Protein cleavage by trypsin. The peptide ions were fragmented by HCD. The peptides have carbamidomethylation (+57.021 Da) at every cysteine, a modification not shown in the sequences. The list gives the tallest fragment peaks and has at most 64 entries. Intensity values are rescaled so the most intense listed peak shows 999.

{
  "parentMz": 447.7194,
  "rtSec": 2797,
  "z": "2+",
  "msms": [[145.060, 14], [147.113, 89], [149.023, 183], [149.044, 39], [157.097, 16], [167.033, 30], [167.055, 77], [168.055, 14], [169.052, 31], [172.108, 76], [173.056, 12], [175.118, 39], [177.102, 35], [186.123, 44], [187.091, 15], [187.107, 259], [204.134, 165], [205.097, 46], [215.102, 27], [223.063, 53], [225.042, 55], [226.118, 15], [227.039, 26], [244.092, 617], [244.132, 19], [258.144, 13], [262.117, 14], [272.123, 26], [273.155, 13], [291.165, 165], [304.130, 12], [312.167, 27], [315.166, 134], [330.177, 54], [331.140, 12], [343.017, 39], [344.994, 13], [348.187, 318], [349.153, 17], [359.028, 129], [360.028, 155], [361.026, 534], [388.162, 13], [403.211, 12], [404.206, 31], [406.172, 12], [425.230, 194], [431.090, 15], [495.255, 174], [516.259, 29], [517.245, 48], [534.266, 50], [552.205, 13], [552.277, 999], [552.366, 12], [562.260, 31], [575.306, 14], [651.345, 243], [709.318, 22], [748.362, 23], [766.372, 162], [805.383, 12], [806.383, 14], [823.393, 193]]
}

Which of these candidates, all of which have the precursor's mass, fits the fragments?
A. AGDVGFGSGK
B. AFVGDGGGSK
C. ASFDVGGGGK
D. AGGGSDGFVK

A; AGDVGFGSGK.

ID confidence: very strong, 99%
Ion assignments:
- int GS, 145.060
- y1, 147.113
- int VG, 157.097
- int GD, 173.056
- int GF-CO, 177.102
- y2-H2O, 186.123
- y2-NH3, 187.107
- y2, 204.134
- int GF, 205.097
- int DV, 215.102
- b3, 244.092
- int GFG, 262.117
- int GDV, 272.123
- y3-H2O, 273.155
- y3, 291.165
- y4-H2O, 330.177
- y4, 348.187
- int GFGS, 349.153
- y5, 495.255
- y6-H2O, 534.266
- y6, 552.277
- y7, 651.345
- y8-H2O, 748.362
- y8, 766.372
- y9-H2O, 805.383
- y9, 823.393